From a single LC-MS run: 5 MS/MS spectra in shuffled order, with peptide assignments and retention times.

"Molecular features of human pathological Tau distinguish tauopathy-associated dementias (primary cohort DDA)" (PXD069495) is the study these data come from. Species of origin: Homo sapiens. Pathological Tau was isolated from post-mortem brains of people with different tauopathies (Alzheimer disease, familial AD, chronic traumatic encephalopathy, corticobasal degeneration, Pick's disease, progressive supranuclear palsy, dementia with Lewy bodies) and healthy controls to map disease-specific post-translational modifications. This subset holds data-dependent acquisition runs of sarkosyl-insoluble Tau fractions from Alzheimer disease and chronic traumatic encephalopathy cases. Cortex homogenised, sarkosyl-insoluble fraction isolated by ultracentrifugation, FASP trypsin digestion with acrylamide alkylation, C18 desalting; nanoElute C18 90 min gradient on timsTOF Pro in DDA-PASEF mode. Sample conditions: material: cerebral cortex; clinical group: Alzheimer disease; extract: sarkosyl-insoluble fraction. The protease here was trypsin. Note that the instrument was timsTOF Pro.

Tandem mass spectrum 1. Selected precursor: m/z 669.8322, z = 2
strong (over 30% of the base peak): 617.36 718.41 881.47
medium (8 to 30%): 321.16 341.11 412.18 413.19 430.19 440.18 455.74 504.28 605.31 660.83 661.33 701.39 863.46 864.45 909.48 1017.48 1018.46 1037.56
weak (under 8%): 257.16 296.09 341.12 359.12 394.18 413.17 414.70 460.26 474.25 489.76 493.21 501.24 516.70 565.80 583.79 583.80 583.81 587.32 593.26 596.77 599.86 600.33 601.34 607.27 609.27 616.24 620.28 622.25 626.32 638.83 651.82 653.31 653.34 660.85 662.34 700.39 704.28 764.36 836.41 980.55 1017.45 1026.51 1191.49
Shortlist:
* EGDGVYTLNDKK 0.99
Marked peaks:
- 504.28: y4
- 617.36: y5 +L
- 718.41: y6 +T
- 881.47: y7 +Y
- 980.55: y8 +V
- 1037.56: y9 +G
- 605.31: y11^2+ +GD
- 359.12: b4
- 596.77: b11^2+
- 600.33: y5-17
- 700.39: y6-18
- 701.39: y6-17
- 863.46: y7-18
- 864.45: y7-17
- 341.11: b4-18
- 440.18: b5-18
- 704.28: b7-18
- 660.83: p-18^2+
- 661.33: p-17^2+
Elution time: 20.7 minutes

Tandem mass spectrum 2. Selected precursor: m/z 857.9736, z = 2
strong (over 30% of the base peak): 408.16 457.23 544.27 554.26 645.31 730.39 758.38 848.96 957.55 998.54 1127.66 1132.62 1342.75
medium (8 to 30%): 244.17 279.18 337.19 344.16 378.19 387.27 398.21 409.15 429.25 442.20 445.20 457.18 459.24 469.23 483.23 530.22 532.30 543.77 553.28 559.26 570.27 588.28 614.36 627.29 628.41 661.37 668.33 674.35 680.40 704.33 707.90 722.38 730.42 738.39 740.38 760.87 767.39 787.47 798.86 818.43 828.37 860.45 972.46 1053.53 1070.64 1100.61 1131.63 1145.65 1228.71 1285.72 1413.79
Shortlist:
* GMIAGGTGITPMLQVIR 0.99
Marked peaks:
- 387.27: y3 +VIR
- 628.41: y5 +LQ
- 957.55: y8 +TPM
- 1070.64: y9 +I
- 1127.66: y10 +G
- 1228.71: y11 +T
- 1285.72: y12 +G
- 1342.75: y13 +G
- 1413.79: y14 +A
- 588.28: b7
- 645.31: b8 +G
- 758.38: b9 +I
- 570.27: b7-18
- 627.29: b8-18
- 740.38: b9-18
- 730.39: a9
- 848.96: p-18^2+
Elution time: 84.5 minutes

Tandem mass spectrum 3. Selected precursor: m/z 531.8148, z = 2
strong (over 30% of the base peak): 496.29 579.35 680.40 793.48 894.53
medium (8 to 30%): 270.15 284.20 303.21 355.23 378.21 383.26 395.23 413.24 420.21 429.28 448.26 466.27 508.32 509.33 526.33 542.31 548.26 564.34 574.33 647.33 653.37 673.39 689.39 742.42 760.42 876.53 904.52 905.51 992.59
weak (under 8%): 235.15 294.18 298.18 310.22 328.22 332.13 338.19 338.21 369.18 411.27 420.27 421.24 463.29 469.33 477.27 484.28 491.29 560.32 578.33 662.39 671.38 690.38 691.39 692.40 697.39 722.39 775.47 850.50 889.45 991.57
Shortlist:
* APTLTLYVGK 0.99
Marked peaks:
- 303.21: y3 +VGK
- 466.27: y4 +Y
- 579.35: y5 +L
- 680.40: y6 +T
- 793.48: y7 +L
- 894.53: y8 +T
- 991.57: y9 +P
- 496.29: y9^2+
- 270.15: b3 +APT
- 484.28: b5 +LT
- 760.42: b7 +LY
- 448.26: y4-18
- 662.39: y6-18
- 775.47: y7-18
- 876.53: y8-18
- 742.42: b7-18
- 328.22: internal-LTL
- 378.21: internal-TLY
- 477.27: internal-TLYV
- 491.29: internal-LTLY
- 526.33: internal-PTLTL
- 689.39: internal-PTLTLY
Elution time: 73.8 minutes

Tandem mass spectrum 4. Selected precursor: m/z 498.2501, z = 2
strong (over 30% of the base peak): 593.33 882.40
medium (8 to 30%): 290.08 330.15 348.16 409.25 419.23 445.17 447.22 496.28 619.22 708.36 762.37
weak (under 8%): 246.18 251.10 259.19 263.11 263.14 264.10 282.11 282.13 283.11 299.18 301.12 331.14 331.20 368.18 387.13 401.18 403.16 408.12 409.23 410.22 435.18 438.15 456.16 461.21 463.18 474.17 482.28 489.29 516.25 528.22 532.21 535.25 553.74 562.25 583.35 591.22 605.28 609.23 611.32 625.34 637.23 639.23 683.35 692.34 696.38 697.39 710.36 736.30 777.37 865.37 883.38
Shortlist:
* IC(pam)DPSYVK 0.99
Marked peaks:
- 246.18: y2 +VK
- 409.25: y3 +Y
- 496.28: y4 +S
- 593.33: y5 +P
- 708.36: y6 +D
- 882.40: y7 +C(pam)
- 403.16: b3 +IC(pam)D
- 865.37: y7-17
- 263.14: internal-YV
- 290.08: internal-C(pam)D
- 348.16: internal-PSY
- 447.22: internal-PSYV
- 474.17: internal-C(pam)DPS
Elution time: 24.8 minutes

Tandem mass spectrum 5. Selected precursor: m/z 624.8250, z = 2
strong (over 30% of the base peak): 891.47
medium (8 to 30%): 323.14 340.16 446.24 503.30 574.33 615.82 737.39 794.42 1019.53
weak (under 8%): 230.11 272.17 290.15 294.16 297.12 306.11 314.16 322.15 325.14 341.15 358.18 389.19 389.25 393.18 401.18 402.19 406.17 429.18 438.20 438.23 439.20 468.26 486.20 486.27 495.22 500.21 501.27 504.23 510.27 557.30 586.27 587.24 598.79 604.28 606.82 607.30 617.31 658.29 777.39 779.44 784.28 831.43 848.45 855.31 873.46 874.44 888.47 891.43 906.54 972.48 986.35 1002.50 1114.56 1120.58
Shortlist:
* QTQPGYANTLR 0.99
Marked peaks:
- 389.25: y3 +TLR
- 503.30: y4 +N
- 574.33: y5 +A
- 737.39: y6 +Y
- 794.42: y7 +G
- 891.47: y8 +P
- 446.24: y8^2+
- 1019.53: y9 +Q
- 510.27: y9^2+
- 1120.58: y10 +T
- 230.11: b2 +QT
- 358.18: b3 +Q
- 486.27: y4-17
- 557.30: y5-17
- 777.39: y7-17
- 873.46: y8-18
- 874.44: y8-17
- 1002.50: y9-17
- 501.27: y9-18^2+
- 340.16: b3-18
- 341.15: b3-17
- 438.20: b4-17
- 495.22: b5-17
- 658.29: b6-17
- 615.82: p-18^2+
- 406.17: internal-GYAN
Elution time: 24.9 minutes